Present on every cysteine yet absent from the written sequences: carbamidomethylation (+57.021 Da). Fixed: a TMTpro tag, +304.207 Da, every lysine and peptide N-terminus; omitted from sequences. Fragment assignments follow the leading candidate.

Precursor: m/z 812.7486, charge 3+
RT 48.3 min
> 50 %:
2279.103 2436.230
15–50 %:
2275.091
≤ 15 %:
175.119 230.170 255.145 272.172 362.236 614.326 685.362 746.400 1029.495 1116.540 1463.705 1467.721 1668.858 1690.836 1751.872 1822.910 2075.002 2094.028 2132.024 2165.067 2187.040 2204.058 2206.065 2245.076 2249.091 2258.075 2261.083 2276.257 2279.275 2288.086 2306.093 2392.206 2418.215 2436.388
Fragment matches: y1 = 175.119 | y2-NH3 = 255.145 | y2 = 272.172 | b1 = 362.236 | y6 = 614.326 | y7 = 685.362 | y10 = 1029.495 | y16 = 1668.858 | b14 = 1751.872 | b15 = 1822.910 | y20 = 2075.002 | b18 = 2094.028 | b19 = 2165.067 | b20-NH3 = 2245.076 | prec = 2436.230
Peptide call: GPASEPVLTQTSEQAPSSAPR, carrying a sodium ion in place of a proton (+21.982 Da) at an undetermined site [tentative]

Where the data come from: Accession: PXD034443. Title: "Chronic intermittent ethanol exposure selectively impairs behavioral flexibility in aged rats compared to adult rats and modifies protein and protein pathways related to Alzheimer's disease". The sample was sourced from Rattus norvegicus. Sample details: material: hippocampus; time: aged (70 weeks old at start); tmt mix: ethanol gavage and water gavage rats; fraction: 14. The digesting enzyme was trypsin. Tandem mass spectra were obtained on Q Exactive HF.